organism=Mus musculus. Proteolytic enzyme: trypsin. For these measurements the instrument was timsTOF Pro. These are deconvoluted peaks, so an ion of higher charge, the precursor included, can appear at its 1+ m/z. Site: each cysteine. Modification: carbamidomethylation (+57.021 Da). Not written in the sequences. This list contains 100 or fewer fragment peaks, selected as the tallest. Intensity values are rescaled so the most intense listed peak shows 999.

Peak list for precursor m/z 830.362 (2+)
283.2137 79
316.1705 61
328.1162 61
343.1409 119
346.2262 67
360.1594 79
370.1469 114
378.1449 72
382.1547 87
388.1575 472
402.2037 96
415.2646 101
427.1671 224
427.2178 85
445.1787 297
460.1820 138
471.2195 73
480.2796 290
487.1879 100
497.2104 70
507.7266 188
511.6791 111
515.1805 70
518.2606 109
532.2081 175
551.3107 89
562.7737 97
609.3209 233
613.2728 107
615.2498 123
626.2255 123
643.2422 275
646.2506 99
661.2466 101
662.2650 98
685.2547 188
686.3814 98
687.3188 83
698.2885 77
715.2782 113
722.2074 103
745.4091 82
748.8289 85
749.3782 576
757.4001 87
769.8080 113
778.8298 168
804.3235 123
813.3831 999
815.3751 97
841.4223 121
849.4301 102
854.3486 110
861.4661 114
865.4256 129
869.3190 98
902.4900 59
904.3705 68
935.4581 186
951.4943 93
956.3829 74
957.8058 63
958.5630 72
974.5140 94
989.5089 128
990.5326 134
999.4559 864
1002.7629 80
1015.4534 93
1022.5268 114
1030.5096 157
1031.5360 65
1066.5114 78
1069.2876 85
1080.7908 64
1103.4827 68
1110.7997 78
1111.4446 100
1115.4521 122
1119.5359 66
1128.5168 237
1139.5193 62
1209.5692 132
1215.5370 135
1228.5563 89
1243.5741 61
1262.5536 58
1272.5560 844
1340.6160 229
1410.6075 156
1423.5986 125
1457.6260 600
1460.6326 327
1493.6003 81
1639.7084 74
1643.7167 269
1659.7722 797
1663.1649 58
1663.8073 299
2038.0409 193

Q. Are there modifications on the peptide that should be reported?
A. Yes, it bears oxidation on M9.

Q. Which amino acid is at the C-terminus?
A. Lysine (K).

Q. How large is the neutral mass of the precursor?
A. The m/z less the proton mass (1.00728), all multiplied by 2, is 1658.709 Da.

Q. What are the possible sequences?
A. NSWGSEWGM[Oxidation]EGYIK
Probability: 0.99

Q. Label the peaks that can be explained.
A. y4 at 480.2796 | y5 at 609.3209 | y7 at 813.3831 | y8 at 999.4559 | y9 at 1128.5168 | y10 at 1215.5370 | y11 at 1272.5560 | b3 at 388.1575 | b4 at 445.1787 | b5 at 532.2081 | b6 at 661.2466 | b8 at 904.3705 | y7-CH4SO at 749.3782 | y8-CH4SO at 935.4581 | b3-H2O at 370.1469 | b4-H2O at 427.1671 | b5-NH3 at 515.1805 | b6-H2O at 643.2422 | WGSE internal at 460.1820

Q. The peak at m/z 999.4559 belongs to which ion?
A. The peak at m/z 999.4559 is the ion y8, which here means the last 8 residues (WGMEGYIK), charge 1+.

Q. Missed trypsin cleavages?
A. No missed sites.

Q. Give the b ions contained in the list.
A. b3, b4, b5, b6 and b8.

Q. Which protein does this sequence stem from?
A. Procathepsin L (Ctsl, P06797), residues 300 to 313.